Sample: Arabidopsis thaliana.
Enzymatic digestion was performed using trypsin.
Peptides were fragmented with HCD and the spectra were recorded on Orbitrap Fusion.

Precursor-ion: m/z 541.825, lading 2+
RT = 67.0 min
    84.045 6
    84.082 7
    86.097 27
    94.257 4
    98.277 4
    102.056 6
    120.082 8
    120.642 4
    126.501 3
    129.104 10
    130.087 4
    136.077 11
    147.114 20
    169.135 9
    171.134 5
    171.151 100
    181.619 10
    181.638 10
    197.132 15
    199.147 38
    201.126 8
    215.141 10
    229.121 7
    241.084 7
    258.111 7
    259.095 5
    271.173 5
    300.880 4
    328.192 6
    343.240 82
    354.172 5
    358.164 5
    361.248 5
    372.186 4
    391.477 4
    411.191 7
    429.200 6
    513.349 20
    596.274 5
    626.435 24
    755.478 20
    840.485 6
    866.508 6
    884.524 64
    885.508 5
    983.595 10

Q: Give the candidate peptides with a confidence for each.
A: {"VVEELGIPVK": "99%"}

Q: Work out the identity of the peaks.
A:
- immonium E-H2O, 84.045
- immonium K-NH3, 84.082
- immonium L/I, 86.097
- immonium E, 102.056
- y1-H2O, 129.104
- y1-NH3, 130.087
- y1, 147.114
- int. PV-CO, 169.135
- a2, 171.151
- int. PV, 197.132
- b2, 199.147
- int. VE-CO, 201.126
- int. VE, 229.121
- int. EE-H2O, 241.084
- int. EE, 259.095
- b3, 328.192
- y3, 343.240
- int. VEE, 358.164
- y5, 513.349
- y6, 626.435
- y7, 755.478
- y8-H2O, 866.508
- y8, 884.524
- y9, 983.595